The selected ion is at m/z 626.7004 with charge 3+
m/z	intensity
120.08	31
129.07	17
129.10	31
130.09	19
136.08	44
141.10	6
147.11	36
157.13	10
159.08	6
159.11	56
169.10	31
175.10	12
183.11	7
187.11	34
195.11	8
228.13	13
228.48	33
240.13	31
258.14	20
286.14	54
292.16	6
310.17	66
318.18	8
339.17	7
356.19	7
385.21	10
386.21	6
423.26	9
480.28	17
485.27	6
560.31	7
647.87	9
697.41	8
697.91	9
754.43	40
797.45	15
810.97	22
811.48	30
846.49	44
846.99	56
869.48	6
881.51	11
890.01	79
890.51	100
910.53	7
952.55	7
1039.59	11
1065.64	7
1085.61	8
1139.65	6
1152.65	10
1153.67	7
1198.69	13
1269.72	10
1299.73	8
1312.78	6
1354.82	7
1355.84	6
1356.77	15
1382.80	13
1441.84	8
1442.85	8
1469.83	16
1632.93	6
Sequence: VSALNVLRDLGIFGLYK - confident
Mods: none
Calculated monoisotopic mass: 1877.0775 Da
Matched intensity: 74%
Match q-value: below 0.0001
From protein: Electrogenic aspartate/glutamate antiporter SLC25A12, mitochondrial (SLC25A12, O75746)
Species: Homo sapiens
Fragment matches: {"y1 +K": 147.11, "y2 +Y": 310.17, "y3 +L": 423.26, "y4 +G": 480.28, "y7 +GIF": 797.45, "y8 +L": 910.53, "y11^2+ +LRD": 647.87, "y13^2+ +NV": 754.43, "y14^2+ +L": 810.97, "y15^2+ +A": 846.49, "y16^2+ +S": 890.01, "b2 +VS": 187.11, "b3 +A": 258.14, "b5 +LN": 485.27, "b7 +VL": 697.41, "y1-H2O": 129.10, "y1-NH3": 130.09, "y2-H2O": 292.16, "b2-H2O": 169.10, "b3-H2O": 240.13, "a2": 159.11, "SA internal": 159.08, "LN internal": 228.13, "DLG internal": 286.14, "GIF internal": 318.18, "immonium F": 120.08, "immonium Y": 136.08, "y14^2+ 13C": 811.48, "y15^2+ 13C": 846.99, "y16^2+ 13C": 890.51}

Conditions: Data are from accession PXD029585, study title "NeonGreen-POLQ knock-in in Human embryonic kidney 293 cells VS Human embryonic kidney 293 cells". The sample was sourced from Homo sapiens. Sample conditions: strain: HEK-293T; material: nuclear extract; extract: mNeonGreen-Trap immunoprecipitation. Digestion enzyme: trypsin. MS instrument: Orbitrap Exploris 480 | fragmentation: HCD.